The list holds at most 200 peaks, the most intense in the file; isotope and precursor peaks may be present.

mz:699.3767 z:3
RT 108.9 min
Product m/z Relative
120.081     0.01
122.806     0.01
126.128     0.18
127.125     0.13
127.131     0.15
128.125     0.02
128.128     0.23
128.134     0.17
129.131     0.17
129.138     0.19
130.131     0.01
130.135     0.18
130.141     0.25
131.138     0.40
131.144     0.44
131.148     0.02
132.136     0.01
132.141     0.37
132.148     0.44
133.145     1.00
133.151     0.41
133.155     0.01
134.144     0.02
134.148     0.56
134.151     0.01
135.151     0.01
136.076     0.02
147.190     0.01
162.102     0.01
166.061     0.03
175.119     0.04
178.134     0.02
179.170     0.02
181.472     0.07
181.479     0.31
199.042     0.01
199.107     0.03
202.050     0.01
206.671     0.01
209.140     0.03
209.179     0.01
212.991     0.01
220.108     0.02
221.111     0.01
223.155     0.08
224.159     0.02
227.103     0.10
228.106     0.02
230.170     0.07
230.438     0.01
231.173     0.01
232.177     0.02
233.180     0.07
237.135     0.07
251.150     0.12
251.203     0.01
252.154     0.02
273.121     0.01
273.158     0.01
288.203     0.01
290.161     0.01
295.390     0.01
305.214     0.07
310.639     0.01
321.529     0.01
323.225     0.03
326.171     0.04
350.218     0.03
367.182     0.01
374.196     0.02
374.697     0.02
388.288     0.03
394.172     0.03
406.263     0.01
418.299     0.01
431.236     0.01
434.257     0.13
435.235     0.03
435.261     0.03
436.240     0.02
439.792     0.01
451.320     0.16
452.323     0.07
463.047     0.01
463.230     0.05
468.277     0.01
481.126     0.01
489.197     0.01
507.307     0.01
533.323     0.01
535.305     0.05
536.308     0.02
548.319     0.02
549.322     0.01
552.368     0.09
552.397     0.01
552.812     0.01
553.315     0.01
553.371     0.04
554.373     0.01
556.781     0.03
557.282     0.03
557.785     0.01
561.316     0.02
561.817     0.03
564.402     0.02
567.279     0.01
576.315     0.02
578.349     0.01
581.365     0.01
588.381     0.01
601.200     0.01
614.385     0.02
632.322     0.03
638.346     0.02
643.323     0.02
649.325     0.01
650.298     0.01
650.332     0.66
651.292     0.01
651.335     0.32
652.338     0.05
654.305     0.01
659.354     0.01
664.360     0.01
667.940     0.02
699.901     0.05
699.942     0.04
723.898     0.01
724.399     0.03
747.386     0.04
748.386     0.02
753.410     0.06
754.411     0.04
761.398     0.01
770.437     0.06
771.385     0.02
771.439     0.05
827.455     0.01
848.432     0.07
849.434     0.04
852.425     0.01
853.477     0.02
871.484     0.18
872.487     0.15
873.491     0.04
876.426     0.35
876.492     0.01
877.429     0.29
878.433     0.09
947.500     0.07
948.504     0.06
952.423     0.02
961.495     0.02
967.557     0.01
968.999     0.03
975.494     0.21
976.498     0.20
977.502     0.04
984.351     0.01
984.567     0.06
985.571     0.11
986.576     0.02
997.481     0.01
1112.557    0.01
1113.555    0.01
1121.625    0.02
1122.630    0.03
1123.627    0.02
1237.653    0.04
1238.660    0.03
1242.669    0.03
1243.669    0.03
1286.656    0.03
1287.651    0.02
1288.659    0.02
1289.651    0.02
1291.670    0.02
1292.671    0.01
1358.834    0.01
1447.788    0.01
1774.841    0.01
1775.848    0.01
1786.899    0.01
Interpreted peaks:
126.128  tag reporter
127.125  tag reporter
127.131  tag reporter
128.125  tag reporter
128.128  tag reporter
128.134  tag reporter
129.131  tag reporter
129.138  tag reporter
130.131  tag reporter
130.135  tag reporter
130.141  tag reporter
131.138  tag reporter
131.144  tag reporter
131.148  tag reporter
132.136  tag reporter
132.141  tag reporter
132.148  tag reporter
133.145  tag reporter
133.151  tag reporter
133.155  tag reporter
134.144  tag reporter
134.148  tag reporter
134.151  tag reporter
135.151  tag reporter
199.107  int(PE-CO)
209.140  int(VH-CO)
223.155  int(HL-CO)
224.159  int(HL-CO) isotope
227.103  int(PE)
228.106  int(PE) isotope
237.135  int(VH)
251.150  int(HL)
252.154  int(HL) isotope
305.214  intact tag
326.171  int(PEV)
350.218  int(VHL)
406.263  a1
434.257  b1
435.261  b1 isotope
451.320  y1
452.323  y1 isotope
463.230  int(PEVH)
507.307  a2
535.305  b2
536.308  b2 isotope
552.368  y2
556.781  b7++
557.282  b7++ isotope
557.785  b7++ 2nd isotope
561.316  y6++
576.315  int(PEVHL)
632.322  b3-H2O
650.332  b3
651.335  b3 isotope
652.338  b3 2nd isotope
723.898  y9++
747.386  b4
748.386  b4 isotope
753.410  y3-NH3
754.411  y3-NH3 isotope
770.437  y3
771.439  y3 isotope
848.432  a5
849.434  a5 isotope
853.477  y4-H2O
871.484  y4
872.487  y4 isotope
873.491  y4 2nd isotope
876.426  b5
877.429  b5 isotope
878.433  b5 2nd isotope
947.500  a6
948.504  a6 isotope
975.494  b6
976.498  b6 isotope
977.502  b6 2nd isotope
984.567  y5
1112.557  b7
1113.555  b7 isotope
1121.625  y6
1122.630  y6 isotope
1123.627  y6 2nd isotope
Match: [+304.2071]-ETDPEVHLTW[+31.9898]TK[+304.2071], probability 90%
Modifications: a TMTpro tag on the N-terminus, dioxidation on W10 and a TMTpro tag on K12; Calculated monoisotopic mass: 2095.1083 Da; Precursor error: -0.0 ppm; Bonds covered: 11 of 11; Source protein: Solute carrier family 12 member 5 (Slc12a5, Q91V14); Position in protein: 1021-1032; Organism: Mus musculus; Precursor neutral mass: 2095.108 Da; Stretches of unproven order: none

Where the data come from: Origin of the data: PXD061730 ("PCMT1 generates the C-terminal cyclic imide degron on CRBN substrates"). The study's record names Homo sapiens and Mus musculus. Sample details: run type: fraction series; material: hippocampus; tmt channels: wild type and Crbn knockout mice (4 each); fraction: 4. The protease used was trypsin. The instrument was Orbitrap Eclipse, and the fragmentation method was HCD.